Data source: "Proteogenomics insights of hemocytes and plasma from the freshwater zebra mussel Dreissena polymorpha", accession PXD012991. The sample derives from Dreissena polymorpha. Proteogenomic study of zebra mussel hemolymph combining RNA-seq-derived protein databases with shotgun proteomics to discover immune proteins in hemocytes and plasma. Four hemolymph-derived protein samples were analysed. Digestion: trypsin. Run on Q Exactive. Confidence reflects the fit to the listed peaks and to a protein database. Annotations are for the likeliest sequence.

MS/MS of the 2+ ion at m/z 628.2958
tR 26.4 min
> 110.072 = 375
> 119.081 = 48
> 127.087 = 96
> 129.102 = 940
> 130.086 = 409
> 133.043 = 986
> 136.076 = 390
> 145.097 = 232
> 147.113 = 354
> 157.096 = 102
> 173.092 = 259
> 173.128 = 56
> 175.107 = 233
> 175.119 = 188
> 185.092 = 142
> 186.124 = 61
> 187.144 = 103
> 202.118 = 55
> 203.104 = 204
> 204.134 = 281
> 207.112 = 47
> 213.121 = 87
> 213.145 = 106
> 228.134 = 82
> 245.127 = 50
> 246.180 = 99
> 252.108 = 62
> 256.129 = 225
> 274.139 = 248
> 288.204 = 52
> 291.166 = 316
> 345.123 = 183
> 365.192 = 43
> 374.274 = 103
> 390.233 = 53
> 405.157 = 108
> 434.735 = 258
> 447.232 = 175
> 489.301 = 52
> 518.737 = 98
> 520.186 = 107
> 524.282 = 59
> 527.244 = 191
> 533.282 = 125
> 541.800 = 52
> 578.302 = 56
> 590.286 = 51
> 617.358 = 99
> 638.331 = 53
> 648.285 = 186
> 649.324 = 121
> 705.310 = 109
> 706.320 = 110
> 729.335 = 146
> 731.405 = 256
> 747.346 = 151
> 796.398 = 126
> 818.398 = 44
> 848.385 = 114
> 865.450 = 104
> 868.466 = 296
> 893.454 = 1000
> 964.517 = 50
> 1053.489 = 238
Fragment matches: 147.11 y1 +K, 246.18 y2 +V, 374.27 y3 +K, 489.30 y4 +D, 649.32 y5 +C[+57.0215], 796.40 y6 +F, 893.45 y7 +P, 447.23 y7²⁺, 1053.49 y8 +C[+57.0215], 527.24 y8²⁺, 203.10 b2 +TT, 129.10 y1-H2O, 130.09 y1-NH3, 518.74 y8-NH3²⁺, 185.09 b2-H2O, 345.12 b3-H2O, 175.11 a2, 405.16 C[+57.0215]PF internal, 520.19 PFC[+57.0215]D internal, 747.35 PFC[+57.0215]DKV internal, 133.04 Imm-C(cam)
Potential peptides:
  TTC[+57.0215]PFC[+57.0215]DKVK [confident, 99%]
Modified residues: carbamidomethylation on C3 and carbamidomethylation on C6; Chemical formula: C53H86N14O17S2; Calculated monoisotopic mass: 1254.5737 Da; Error: +2.7 ppm; Intensity explained: 51%; Protein: Uncharacterized protein (DPMN_121039, A0A9D4JP42); Residues: 72-81; Organism: Dreissena polymorpha; Stretches of unproven order: none